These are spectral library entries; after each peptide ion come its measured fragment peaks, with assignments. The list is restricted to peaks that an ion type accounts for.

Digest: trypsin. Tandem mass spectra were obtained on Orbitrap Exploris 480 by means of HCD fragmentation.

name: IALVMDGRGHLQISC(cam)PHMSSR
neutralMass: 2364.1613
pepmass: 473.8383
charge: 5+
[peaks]
• 1074.49[83] = y(9)
• 961.40[178] = y(8)
• 919.43[119] = y(16)++
• 874.36[86] = y(7)
• 714.33[293] = y(6)
• 689.99[453] = y(18)+++
• 656.97[999] = y(17)+++
• 613.29[470] = y(16)+++
• 593.27[81] = y(10)-NH3++
• 574.95[232] = y(15)+++
• 537.74[72] = y(9)++
• 481.21[74] = y(8)++
• 480.22[114] = y(4)
• 357.67[144] = y(6)++
• 349.19[55] = y(3)
• 284.20[70] = internal ALV
• 213.16[346] = internal LV
• 185.16[730] = internal LV-CO
• 185.13[630] = b(2)
• 175.12[75] = y(1)
• 157.13[845] = a(2)
• 110.07[71] = immonium H
• 104.05[129] = immonium M
• 101.07[107] = immonium Q
END
Assignment confidence: almost certain, 99%

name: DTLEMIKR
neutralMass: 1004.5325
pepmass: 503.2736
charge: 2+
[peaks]
• 789.46[572] = y(6)
• 676.38[999] = y(5)
• 658.37[76] = y(5)-H2O
• 547.34[583] = y(4)
• 494.27[168] = precursor-H2O++
• 459.21[97] = b(4)
• 445.76[210] = y(7)++
• 436.75[40] = y(7)-H2O++
• 416.30[183] = y(3)
• 395.24[390] = y(6)++
• 338.69[78] = y(5)++
• 330.16[55] = b(3)
• 329.69[58] = y(5)-H2O++
• 312.15[248] = b(3)-H2O
• 303.21[115] = y(2)
• 243.13[102] = internal LE
• 217.08[367] = b(2)
• 215.14[95] = internal TL
• 199.07[111] = b(2)-H2O
• 189.09[371] = a(2)
• 187.14[93] = internal TL-CO
• 175.12[265] = y(1)
• 102.05[190] = immonium E
END
Assignment confidence: almost certain, 99%

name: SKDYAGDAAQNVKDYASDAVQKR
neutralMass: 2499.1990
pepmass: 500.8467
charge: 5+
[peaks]
• 811.41[249] = y(14)++
• 803.43[600] = y(7)
• 747.39[394] = y(13)++
• 737.31[320] = b(7)
• 716.40[270] = y(6)
• 645.99[431] = y(18)+++
• 640.83[295] = y(11)++
• 626.98[277] = y(17)+++
• 588.64[750] = y(16)+++
• 564.96[999] = y(15)+++
• 541.28[380] = y(14)+++
• 530.34[232] = y(4)
• 498.60[197] = y(13)+++
• 494.22[502] = b(4)
• 431.27[293] = y(3)
• 301.19[310] = y(5)++
• 244.09[236] = internal AGD
• 175.12[626] = y(1)
• 136.08[786] = immonium Y
• 101.07[318] = immonium Q
END
Assignment confidence: almost certain, 99%

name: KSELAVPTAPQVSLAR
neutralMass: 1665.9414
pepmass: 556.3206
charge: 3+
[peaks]
• 1039.60[62] = y(10)
• 942.54[75] = y(9)
• 897.50[327] = b(9)
• 879.49[84] = b(9)-H2O
• 841.49[106] = y(8)
• 826.47[123] = b(8)
• 808.46[189] = b(8)-H2O
• 770.45[878] = y(7)
• 673.40[280] = y(6)
• 656.37[69] = y(6)-NH3
• 628.37[601] = b(6)
• 610.36[46] = b(6)-H2O
• 545.34[416] = y(5)
• 529.30[137] = b(5)
• 520.30[124] = y(10)++
• 446.27[275] = y(4)
• 440.25[51] = b(4)-H2O
• 421.25[58] = y(8)++
• 401.20[39] = internal SELA
• 385.73[999] = y(7)++
• 377.21[133] = y(7)-NH3++
• 359.24[41] = y(3)
• 325.19[45] = internal PQV
• 270.14[51] = internal PTA
• 252.13[98] = internal PTA-H2O
• 226.12[249] = internal PQ
• 199.11[59] = b(2)-NH3
• 198.12[67] = b(2)-H2O
• 175.12[127] = y(1)
• 171.11[67] = internal AV
• 102.05[81] = immonium E
• 101.07[41] = immonium Q
END
Assignment confidence: almost certain, 99%

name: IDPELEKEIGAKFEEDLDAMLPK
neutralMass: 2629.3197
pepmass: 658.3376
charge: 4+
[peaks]
• 1307.63[109] = y(11)
• 1160.57[78] = y(10)
• 1080.04[93] = y(19)-NH3++
• 967.50[86] = y(17)++
• 922.46[110] = b(16)++
• 903.46[91] = y(16)++
• 902.47[81] = y(8)
• 839.76[244] = y(22)+++
• 839.44[133] = y(15)++ M+1
• 838.94[100] = y(15)++
• 808.40[217] = b(7)-NH3
• 801.41[999] = y(21)+++
• 782.39[184] = y(14)++
• 769.07[106] = y(20)+++
• 726.38[140] = y(19)+++ M+1
• 726.05[85] = y(19)+++
• 674.35[219] = y(6)
• 615.30[102] = b(16)+++
• 601.81[338] = y(21)++++ M+2
• 601.56[407] = y(21)++++ M+1
• 601.31[317] = y(21)++++
• 559.33[153] = y(5)
• 357.25[79] = y(3)
• 244.16[631] = y(2)
• 229.12[602] = b(2)
• 227.10[171] = internal PE
• 226.16[104] = y(2)-H2O
• 201.12[527] = a(2)
• 199.11[76] = internal PE-CO
• 147.11[154] = y(1)
• 129.10[480] = y(1)-H2O
• 120.08[225] = immonium F
• 104.05[109] = immonium M
• 102.06[156] = immonium E
END
Assignment confidence: almost certain, 99%